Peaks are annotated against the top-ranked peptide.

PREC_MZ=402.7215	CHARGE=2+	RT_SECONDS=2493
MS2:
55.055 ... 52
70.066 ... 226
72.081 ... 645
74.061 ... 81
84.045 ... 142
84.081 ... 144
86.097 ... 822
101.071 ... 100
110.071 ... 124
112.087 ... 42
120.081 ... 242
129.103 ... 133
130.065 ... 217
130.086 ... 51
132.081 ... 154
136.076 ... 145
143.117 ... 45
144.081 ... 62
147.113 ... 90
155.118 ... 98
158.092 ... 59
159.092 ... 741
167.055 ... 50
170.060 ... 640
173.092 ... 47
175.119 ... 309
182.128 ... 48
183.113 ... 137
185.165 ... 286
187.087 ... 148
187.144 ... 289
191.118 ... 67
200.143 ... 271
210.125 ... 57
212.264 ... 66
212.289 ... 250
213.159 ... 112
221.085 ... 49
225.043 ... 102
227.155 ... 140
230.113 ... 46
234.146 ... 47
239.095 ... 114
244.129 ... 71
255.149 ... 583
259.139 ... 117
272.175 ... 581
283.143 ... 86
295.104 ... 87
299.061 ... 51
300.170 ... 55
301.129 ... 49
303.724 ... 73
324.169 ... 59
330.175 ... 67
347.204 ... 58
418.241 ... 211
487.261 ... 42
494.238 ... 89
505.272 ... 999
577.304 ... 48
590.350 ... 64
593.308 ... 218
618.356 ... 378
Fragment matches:
| m/z | ion |
|---|---|
| 175.119 | y1 +R |
| 347.204 | y3 +AT |
| 418.241 | y4 +A |
| 505.272 | y5 +S |
| 618.356 | y6 +L |
| 300.170 | b2 +WL |
| 158.092 | y1-NH3 |
| 259.139 | y2-NH3 |
| 330.175 | y3-NH3 |
| 487.261 | y5-H2O |
| 272.175 | a2 |
| 230.113 | internal-SAA |
| 244.129 | internal-AAT |
| 74.061 | immonium T |
| 86.097 | immonium L/I |
| 112.087 | immonium R-NH3 |
| 159.092 | immonium W |
Hits:
- WLSAATR | high, 99%
Calculated mass: 803.4290 Da; Protein match: Neutral endopeptidase O (FTRO_0070370, A0A3F3H2L5); Residues: 358-364; Neutral mass: 803.428 Da

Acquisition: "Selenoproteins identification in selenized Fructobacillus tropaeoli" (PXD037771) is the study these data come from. Species of origin: Fructobacillus tropaeoli. The sample: strain: CRL 2034; material: cell-free extract; medium: MRSf; time: 24 h growth; extract: size-exclusion chromatography selenium peak fraction, trypsin digest. Digestion of the proteins employed trypsin. MS/MS on Q Exactive HF, fragmentation by HCD.